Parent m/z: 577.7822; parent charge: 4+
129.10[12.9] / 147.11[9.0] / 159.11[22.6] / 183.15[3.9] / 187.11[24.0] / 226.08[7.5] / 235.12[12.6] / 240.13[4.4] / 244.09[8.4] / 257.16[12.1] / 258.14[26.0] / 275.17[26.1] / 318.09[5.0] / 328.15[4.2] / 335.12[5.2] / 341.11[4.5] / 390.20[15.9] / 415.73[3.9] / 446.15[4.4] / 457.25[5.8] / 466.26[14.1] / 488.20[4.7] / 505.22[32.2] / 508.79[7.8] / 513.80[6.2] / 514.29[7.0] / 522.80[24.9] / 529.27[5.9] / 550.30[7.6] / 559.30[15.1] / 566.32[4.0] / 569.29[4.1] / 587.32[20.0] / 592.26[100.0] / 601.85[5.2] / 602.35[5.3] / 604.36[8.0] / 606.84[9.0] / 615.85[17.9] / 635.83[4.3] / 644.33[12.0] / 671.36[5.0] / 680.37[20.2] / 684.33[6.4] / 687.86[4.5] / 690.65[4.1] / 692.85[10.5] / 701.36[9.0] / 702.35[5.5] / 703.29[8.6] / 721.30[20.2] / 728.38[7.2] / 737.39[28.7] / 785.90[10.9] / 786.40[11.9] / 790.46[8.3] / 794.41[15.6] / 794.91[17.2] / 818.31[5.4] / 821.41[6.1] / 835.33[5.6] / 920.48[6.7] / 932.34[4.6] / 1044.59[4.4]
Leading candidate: VSPLKHQPETLENNESDDQK - confident
Mods: none | Formula: C96H154N28O38 | Precursor error: +0.8 ppm | Explained intensity: 70% | Bond coverage: 12 of 19 | Precursor neutral mass: 2307.100 Da | Order taken from the database: V1-S2, P3-Q7, P8-T10
Fragment assignments:
* 592.26 = y5
* 505.22 = y4
* 737.39 = b13(2+)
* 275.17 = y2
* 258.14 = y2-NH3
* 187.11 = b2
* 159.11 = a2
* 680.37 = b12(2+)
* 721.30 = y6
* 615.85 = b11(2+)
* 794.91 = b14(2+) M+1
* 390.20 = y3
* 794.41 = b14(2+)
* 559.30 = b10(2+)
* 129.10 = y1-H2O
* 257.16 = y2-H2O
* 786.40 = b14-NH3(2+) M+1
* 785.90 = b14-NH3(2+)
* 606.84 = b11-H2O(2+)
* 147.11 = y1
* 703.29 = y6-H2O
* 244.09 = EN internal
* 790.46 = b7
* 604.36 = PLKHQ internal
* 550.30 = b10-H2O(2+)
* 226.08 = EN-H2O internal
* 728.38 = b13-H2O(2+)
* 818.31 = y7-NH3
* 318.09 = SDD internal
* 671.36 = b12-H2O(2+)
* 488.20 = y4-NH3
* 446.15 = NESD internal
* 328.15 = PET internal

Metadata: Conditions of this sample: run type: standard. Fragmentation: HCD. These are synthetic peptides, not a digest.